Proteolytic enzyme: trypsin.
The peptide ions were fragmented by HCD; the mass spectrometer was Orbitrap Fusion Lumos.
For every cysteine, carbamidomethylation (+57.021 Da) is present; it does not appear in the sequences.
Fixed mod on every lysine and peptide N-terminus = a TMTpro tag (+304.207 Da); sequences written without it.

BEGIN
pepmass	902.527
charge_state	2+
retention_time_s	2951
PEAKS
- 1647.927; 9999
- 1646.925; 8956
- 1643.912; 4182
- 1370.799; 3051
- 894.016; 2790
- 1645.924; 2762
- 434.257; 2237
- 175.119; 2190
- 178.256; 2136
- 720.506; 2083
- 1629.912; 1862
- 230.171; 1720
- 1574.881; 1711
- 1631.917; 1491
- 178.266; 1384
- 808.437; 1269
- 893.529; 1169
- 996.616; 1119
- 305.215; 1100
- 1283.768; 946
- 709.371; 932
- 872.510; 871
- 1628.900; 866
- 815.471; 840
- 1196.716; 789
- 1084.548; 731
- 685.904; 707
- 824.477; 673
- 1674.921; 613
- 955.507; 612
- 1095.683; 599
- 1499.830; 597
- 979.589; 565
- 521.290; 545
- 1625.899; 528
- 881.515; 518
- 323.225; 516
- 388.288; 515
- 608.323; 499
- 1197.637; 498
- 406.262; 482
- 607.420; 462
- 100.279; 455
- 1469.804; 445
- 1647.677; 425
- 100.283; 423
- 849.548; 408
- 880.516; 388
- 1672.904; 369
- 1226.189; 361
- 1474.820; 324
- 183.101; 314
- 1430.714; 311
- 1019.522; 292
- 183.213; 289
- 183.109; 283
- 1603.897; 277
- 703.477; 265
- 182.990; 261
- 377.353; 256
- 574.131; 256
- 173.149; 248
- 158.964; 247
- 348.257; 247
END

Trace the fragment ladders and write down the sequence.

Precursor: m/z 902.527; charge: 2+; neutral mass: 1803.039 Da.

y series, read from the C-terminus, beginning at water plus a proton (19.018):
y1 175.119: +156.101 = R
y2 607.420: +432.301 = K(+304.21)
y3 720.506: +113.086 = L/I
y4 849.548: +129.042 = E
y5 996.616: +147.068 = F
y6 1095.683: +99.067 = V
y8 1283.768: +188.085 = a gap, perhaps S + T
y9 1370.799: +87.031 = S
Remainder from the last y ion to MH+: 433.25 = E with the terminal +304.21

Stepping through the b ions from the N-terminus, beginning from a proton (1.007):
b1 434.257: +433.250 = E with the terminal +304.21
b2 521.290: +87.033 = S
b3 608.323: +87.033 = S
b4 709.371: +101.048 = T
b5 808.437: +99.066 = V
b6 955.507: +147.070 = F
b7 1084.548: +129.041 = E
b8 1197.637: +113.089 = L/I
Going from the last b ion to the whole peptide (MH+ minus water): 588.40 = a gap, perhaps K(+304.21) + R

Match: ESSTVFELKR, calculated mass 1803.039 Da. Note that the steps do not separate L from I.

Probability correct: 99%
Peak annotations:
m/z 175.12: y1 +R
m/z 607.42: y2 +K
m/z 720.51: y3 +L
m/z 849.55: y4 +E
m/z 996.62: y5 +F
m/z 1095.68: y6 +V
m/z 1283.77: y8 +ST
m/z 1370.80: y9 +S
m/z 685.90: y9²⁺
m/z 434.26: b1 +E
m/z 521.29: b2 +S
m/z 608.32: b3 +S
m/z 709.37: b4 +T
m/z 808.44: b5 +V
m/z 955.51: b6 +F
m/z 1084.55: b7 +E
m/z 1197.64: b8 +L
m/z 815.47: b9²⁺ +K
m/z 703.48: y3-NH3
m/z 979.59: y5-NH3
m/z 406.26: a1
m/z 893.53: precursor-H2O²⁺
m/z 894.02: precursor-NH3²⁺
m/z 305.22: whole tag